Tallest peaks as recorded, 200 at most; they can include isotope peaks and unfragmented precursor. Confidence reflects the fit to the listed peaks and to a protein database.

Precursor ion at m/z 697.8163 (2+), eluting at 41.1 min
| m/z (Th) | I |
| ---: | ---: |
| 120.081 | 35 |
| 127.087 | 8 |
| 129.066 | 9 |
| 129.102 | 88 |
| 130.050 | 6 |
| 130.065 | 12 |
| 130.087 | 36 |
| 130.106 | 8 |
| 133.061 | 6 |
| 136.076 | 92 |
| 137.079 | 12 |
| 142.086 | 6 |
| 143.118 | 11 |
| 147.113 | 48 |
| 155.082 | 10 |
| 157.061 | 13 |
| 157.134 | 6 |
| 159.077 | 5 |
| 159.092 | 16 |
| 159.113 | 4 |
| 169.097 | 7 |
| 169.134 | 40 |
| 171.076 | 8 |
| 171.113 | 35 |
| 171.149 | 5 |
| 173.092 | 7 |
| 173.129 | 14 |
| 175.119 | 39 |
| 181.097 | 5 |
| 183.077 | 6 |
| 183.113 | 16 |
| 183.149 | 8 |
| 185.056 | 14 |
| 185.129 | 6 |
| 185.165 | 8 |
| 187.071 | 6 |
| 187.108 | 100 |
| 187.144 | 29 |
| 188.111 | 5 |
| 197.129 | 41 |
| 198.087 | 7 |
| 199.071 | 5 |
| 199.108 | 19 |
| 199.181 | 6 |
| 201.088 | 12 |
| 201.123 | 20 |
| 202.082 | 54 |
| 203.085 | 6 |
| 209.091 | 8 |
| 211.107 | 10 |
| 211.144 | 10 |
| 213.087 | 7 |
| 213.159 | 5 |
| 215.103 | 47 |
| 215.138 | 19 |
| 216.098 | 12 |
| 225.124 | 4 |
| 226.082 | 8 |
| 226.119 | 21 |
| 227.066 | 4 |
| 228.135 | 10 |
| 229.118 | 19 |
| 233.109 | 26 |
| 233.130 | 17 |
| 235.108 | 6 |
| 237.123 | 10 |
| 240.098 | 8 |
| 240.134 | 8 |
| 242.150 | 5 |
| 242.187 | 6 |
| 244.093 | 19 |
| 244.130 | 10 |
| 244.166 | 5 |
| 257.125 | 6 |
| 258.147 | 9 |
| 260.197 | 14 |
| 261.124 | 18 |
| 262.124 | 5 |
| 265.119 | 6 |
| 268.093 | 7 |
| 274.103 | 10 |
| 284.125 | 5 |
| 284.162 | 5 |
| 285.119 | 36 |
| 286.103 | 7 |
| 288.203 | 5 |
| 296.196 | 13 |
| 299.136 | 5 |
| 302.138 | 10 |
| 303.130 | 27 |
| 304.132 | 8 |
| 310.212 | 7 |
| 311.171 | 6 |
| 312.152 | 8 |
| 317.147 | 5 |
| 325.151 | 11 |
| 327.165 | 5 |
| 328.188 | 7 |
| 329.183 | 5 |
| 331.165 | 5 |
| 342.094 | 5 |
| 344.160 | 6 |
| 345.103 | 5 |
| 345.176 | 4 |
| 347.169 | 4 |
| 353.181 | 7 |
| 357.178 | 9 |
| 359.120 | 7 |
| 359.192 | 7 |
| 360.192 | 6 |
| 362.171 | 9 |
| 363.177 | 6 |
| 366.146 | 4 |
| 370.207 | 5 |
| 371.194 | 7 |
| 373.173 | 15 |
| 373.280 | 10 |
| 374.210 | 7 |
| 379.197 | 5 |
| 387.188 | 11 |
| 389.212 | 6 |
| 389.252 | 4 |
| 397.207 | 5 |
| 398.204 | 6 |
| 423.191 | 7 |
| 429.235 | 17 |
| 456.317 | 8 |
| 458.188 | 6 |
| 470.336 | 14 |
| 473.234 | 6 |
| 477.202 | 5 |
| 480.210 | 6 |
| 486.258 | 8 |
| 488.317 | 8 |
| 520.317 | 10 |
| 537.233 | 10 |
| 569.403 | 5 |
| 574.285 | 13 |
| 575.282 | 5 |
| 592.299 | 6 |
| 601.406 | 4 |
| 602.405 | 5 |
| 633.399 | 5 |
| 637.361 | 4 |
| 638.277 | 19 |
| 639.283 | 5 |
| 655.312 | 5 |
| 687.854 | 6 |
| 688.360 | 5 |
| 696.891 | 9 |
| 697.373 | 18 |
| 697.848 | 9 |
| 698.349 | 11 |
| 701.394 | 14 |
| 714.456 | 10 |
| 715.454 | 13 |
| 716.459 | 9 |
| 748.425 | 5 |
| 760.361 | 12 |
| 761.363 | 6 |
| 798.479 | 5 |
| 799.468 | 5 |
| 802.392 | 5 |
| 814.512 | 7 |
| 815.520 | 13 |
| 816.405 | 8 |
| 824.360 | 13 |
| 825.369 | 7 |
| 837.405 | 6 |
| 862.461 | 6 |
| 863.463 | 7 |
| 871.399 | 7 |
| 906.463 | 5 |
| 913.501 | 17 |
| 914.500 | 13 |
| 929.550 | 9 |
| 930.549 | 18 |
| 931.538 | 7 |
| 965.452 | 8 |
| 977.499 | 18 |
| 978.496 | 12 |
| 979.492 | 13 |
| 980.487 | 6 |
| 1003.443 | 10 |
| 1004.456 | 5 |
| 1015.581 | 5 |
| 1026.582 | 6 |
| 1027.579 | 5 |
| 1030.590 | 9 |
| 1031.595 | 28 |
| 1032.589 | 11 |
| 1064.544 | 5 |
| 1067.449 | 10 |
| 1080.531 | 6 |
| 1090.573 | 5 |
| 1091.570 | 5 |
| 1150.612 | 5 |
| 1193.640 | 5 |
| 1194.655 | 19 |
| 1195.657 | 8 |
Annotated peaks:
  147.113 y1
  423.191 y3
  537.233 y4
  638.277 y5
  824.360 y6
  1067.449 y8
  215.103 b2
  328.188 b3
  129.102 y1-18
  130.087 y1-17
  258.147 y2-18
  359.192 y3-64
  473.234 y4-64
  574.285 y5-64
  760.361 y6-64
  1003.443 y8-64
  187.108 a2
  159.092 Imm-W
  188.111 a2 iso1
  639.283 y5 iso1
  761.363 y6-64 iso1
  825.369 y6 iso1
Proposed sequence: DVLDQWTNM[Oxidation]EK - 0.99
Formula: C59H91N15O22S
Error: -0.2 ppm
Share of listed intensity explained: 20%
Bond coverage: 7 of 10
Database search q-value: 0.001
Protein: Acyl-coenzyme A synthetase ACSM3, mitochondrial (Acsm3, Q3UNX5)
Species: Mus musculus
Measured neutral mass: 1393.618 Da
Order not shown by the fragments: D1-V2, D4-Q5, M9-E10
Likely co-fragmented peptide: TPYTDVNIVTIR, charge 2, m/z 696.38; its peaks: y1 175.119, b2 199.108, y2 288.203, b3 362.171, y3 389.252, y4 488.317, y5 601.406, y7 814.512, y9 1030.590

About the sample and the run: The biological source of the sample is Mus musculus. Recorded for this sample: material: kidney mitochondrial membranes; genotype: wild type; health: healthy; time: age 4-5 weeks. enzyme=trypsin. Measured on Q Exactive HF (HCD).